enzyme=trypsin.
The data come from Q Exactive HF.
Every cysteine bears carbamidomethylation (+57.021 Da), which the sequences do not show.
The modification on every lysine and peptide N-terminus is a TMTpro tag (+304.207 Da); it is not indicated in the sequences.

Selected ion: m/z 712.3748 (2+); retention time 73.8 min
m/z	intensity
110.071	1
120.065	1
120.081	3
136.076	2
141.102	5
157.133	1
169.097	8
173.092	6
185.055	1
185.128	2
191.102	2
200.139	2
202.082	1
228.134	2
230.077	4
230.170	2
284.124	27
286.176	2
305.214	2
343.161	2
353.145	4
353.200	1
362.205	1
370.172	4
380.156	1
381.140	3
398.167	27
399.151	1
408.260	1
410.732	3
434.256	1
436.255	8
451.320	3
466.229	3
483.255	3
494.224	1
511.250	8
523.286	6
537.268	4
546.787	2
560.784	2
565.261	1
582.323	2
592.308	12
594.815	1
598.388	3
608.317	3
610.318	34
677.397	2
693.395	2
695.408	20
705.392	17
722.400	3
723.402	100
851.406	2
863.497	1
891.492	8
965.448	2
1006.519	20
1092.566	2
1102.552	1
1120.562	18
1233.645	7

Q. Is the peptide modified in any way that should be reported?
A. No modification to report.

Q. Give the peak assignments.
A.
y1: 120.065
int(PA-CO): 141.102
int(LA-CO): 157.133
int(PA): 169.097
y2-H2O: 173.092
int(LA): 185.128
y2: 191.102
int(NL-CO): 200.139
int(DN-CO): 202.082
int(NL): 228.134
int(DN): 230.077
int(PAD): 284.124
y3-H2O: 286.176
tag ion: 305.214
int(DNL): 343.161
int(PADN): 398.167
a1: 408.260
b1: 436.255
int(PADNL): 511.250
b2: 523.286
a3: 582.323
b3-H2O: 592.308
b3: 610.318
a4: 695.408
b4-H2O: 705.392
b4: 723.402
a6: 863.497
b6: 891.492
b7: 1006.519
a8: 1092.566
b8-H2O: 1102.552
b8: 1120.562
b9: 1233.645

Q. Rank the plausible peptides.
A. MSSLPADNLAT
ID confidence: 99%

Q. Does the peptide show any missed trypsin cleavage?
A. No missed sites.

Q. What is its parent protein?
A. Pituitary adenylate cyclase-activating polypeptide type I receptor (Adcyap1r1, P32215), residues 513 to 523.